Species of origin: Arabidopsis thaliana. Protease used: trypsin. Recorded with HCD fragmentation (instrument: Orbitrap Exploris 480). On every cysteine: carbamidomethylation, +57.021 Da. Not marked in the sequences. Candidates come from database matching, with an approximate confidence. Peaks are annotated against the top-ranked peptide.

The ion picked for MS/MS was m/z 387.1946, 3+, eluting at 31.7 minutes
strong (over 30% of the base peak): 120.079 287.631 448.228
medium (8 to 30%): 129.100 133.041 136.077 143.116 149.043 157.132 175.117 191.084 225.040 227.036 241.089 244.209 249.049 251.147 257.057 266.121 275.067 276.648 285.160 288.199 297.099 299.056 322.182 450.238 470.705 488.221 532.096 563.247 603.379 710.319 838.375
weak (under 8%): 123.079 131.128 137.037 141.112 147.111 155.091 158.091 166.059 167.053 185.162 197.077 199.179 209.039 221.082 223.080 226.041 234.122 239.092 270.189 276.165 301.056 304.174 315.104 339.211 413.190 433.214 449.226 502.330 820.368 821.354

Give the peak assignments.
- 175.117: y1
- 288.199: y2
- 448.228: y3
- 563.247: y4
- 710.319: y5
- 838.375: y6
- 488.221: y7^2
- 322.182: b3
- 450.238: b4
- 158.091: y1-NH3
- 270.189: y2-H2O
- 820.368: y6-H2O
- 821.354: y6-NH3
- 304.174: b3-H2O
- 433.214: b4-NH3
- 157.132: a2
- 413.190: internal HQF
- 120.079: imm(F)
- 133.041: imm(C(cam))

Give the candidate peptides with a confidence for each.
ALHQFDCLR
ID confidence: very high, 99%
Close rivals: none